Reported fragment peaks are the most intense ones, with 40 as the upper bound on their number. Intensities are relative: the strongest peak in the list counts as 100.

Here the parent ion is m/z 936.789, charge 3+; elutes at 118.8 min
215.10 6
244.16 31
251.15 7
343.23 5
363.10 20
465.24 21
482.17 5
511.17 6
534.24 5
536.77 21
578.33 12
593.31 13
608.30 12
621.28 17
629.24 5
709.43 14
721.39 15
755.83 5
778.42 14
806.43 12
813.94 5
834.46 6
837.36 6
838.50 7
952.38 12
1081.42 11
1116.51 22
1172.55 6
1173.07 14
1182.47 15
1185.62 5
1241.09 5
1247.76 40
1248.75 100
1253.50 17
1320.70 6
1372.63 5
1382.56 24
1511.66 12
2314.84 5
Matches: {"DVLHLLDEHLLKEATEDTDSGNESK": 0.99}
Mods: none
Calculated mass: 2807.3461 Da
Intensity explained: 41%
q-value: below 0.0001
Species: Mytilus edulis
Neutral mass: 2807.345 Da
Order taken from the database: D1-V2, L6-D7, E8-H9, T18-D19, S20-K25
Fragment annotation:
* 215.10 = b2
* 251.15 = internal-LH
* 465.24 = b4
* 536.77 = b9++
* 578.33 = b5
* 593.31 = b10++
* 621.28 = y6
* 755.83 = y14++
* 778.42 = b13++
* 806.43 = b7
* 813.94 = b14++
* 837.36 = y8
* 952.38 = y9
* 1081.42 = y10
* 1172.55 = y21++
* 1182.47 = y11
* 1185.62 = b10
* 1241.09 = y22++
* 1253.50 = y12
* 1382.56 = y13

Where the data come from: Sample: Mytilus edulis. Experimental condition: material: digestive gland mitochondria; extract: phosphoprotein enrichment; treatment: normoxic control. The peptides come from proteins digested with trypsin. Tandem mass spectra were obtained on Q Exactive.